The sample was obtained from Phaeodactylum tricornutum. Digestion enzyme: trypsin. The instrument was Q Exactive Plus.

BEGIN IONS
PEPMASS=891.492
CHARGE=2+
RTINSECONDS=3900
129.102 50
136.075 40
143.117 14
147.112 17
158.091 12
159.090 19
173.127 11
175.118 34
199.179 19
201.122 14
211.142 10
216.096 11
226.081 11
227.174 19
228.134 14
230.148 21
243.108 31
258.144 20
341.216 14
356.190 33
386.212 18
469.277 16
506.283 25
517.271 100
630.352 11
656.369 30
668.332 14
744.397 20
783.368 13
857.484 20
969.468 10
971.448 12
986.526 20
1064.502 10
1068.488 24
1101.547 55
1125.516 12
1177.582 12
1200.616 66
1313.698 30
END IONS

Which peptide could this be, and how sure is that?
ILNQLVDELNIPTSGR
Confidence: almost certain, 99%
Alternative assignments: none

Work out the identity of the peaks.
{"175.118": "y1", "517.271": "y5", "630.352": "y6", "744.397": "y7", "857.484": "y8", "986.526": "y9", "1101.547": "y10", "1200.616": "y11", "1313.698": "y12", "227.174": "b2", "341.216": "b3", "469.277": "b4", "158.091": "y1-17", "199.179": "a2", "211.142": "IP internal", "228.134": "LN internal", "243.108": "NQ internal", "356.190": "LNQ internal"}

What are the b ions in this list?
b2, b3 and b4.

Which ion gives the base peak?
mz=517.271; ion=y5; description=the last 5 residues (PTSGR), charge 1+

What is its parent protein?
Importin N-terminal domain-containing protein (PTTT1_LOCUS28825, A0A8J9SYH6), residues 155 to 170.

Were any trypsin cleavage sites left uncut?
Zero.